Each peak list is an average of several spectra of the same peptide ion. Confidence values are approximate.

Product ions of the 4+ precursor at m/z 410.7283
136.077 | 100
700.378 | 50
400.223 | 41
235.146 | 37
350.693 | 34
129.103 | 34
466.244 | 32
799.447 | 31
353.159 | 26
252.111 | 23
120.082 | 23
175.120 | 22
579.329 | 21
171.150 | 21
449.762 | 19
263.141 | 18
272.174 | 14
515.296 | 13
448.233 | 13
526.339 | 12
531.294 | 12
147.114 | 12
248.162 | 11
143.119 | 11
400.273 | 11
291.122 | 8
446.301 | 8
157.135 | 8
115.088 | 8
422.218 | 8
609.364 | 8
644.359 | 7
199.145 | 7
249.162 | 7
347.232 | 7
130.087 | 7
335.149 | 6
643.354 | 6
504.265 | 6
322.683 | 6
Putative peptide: HNTLLYVVGQDKPR [99%]
Chemical formula: C73H118N22O21 | Bond coverage: 12 of 13
Matched peaks: 136.077 = immonium Y; 171.150 = internal VV-CO; 175.120 = y1; 199.145 = internal VV; 235.146 = internal YV-CO; 252.111 = b2; 263.141 = internal YV; 272.174 = y2; 335.149 = b3-H2O; 350.693 = y6(2+); 353.159 = b3; 400.223 = y7(2+); 400.273 = y3; 448.233 = b4-H2O; 449.762 = y8(2+); 466.244 = b4; 515.296 = y4; 531.294 = y9(2+); 579.329 = b5; 643.354 = y5; 700.378 = y6; 799.447 = y7

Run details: The sample comes from Escherichia coli. The technique used to fragment the peptides was HCD.